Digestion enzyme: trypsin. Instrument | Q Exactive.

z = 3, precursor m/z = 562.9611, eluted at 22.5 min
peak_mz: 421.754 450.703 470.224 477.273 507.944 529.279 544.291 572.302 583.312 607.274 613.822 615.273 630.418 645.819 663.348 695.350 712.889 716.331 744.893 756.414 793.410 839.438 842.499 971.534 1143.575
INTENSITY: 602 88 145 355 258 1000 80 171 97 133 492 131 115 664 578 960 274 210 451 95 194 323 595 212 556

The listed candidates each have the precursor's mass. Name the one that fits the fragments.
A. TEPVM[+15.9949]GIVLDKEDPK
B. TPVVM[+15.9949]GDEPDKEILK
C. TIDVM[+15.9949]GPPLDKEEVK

The answer is B. Matched b and y ions by option: 1 for A, 11 for B and 1 for C.

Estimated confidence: 99%
Interpreted peaks: 421.754 y7++ | 470.224 EPDK internal | 477.273 y8-H2O++ | 529.279 y14+++ | 572.302 y10++ | 583.312 PDKEI internal | 630.418 y5 | 645.819 y11++ | 663.348 y12-CH4SO++ | 695.350 y12++ | 712.889 y13-CH4SO++ | 716.331 b7 | 744.893 y13++ | 793.410 y14++ | 842.499 y7 | 971.534 y8 | 1143.575 y10